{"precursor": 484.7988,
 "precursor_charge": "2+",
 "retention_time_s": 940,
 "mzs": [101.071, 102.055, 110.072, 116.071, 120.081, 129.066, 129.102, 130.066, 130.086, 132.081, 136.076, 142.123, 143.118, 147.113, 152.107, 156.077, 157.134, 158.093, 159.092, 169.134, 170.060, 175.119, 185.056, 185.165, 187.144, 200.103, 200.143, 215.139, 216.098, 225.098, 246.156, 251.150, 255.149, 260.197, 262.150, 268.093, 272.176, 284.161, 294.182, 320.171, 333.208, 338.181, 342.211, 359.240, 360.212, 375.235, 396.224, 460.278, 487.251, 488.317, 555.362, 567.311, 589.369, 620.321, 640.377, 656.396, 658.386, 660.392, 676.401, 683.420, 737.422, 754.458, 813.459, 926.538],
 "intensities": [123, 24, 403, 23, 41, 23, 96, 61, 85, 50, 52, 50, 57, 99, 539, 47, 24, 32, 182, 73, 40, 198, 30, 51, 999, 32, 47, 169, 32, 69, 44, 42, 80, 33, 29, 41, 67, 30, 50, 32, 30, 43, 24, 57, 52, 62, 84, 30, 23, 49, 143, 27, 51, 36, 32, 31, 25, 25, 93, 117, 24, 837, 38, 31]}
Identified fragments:
m/z 175.12: y1 +R
m/z 246.16: y2 +A
m/z 359.24: y3 +L
m/z 555.36: y4 +K(+68.03)
m/z 683.42: y5 +Q
m/z 342.21: y5++
m/z 754.46: y6 +A
m/z 215.14: b2 +TI
m/z 158.09: y1-NH3
m/z 396.22: b4-H2O
m/z 187.14: a2
m/z 200.10: int AQ
m/z 101.07: immonium Q
Candidates, best first:
1) TIAQK(+68.03)LAR: confident
Theoretical neutral mass: 967.5815 Da
Precursor mass error: +1.6 ppm
Explained intensity: 46%
Bond coverage: 6 of 7
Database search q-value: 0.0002
Source protein: Glycerol-3-phosphate acyltransferase (plsB, P58130)
Position in protein: 185-192
Species: Escherichia coli
Neutral mass: 967.583 Da
Likely also present: WLHSLHSTLLSR (3+), giving y2 262.15, y3 375.24, y4 488.32, y5 589.37, y6 676.40, y7 813.46, y8 926.54

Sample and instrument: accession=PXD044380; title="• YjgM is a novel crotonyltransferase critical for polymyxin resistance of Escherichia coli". Taxon: Escherichia coli. Whole-cell protein digested with trypsin; crotonyl-lysine peptides enriched with anti-crotonyl resin; nanoLC on a 15 cm C18 column with a 40 min gradient; NSI Q Exactive Plus MS/MS. Recorded for this sample: material: whole-cell protein; genotype: wild type; extract: crotonyl-lysine peptide enrichment. The protein sample was treated with trypsin for digestion. MS2 fragmentation method: HCD.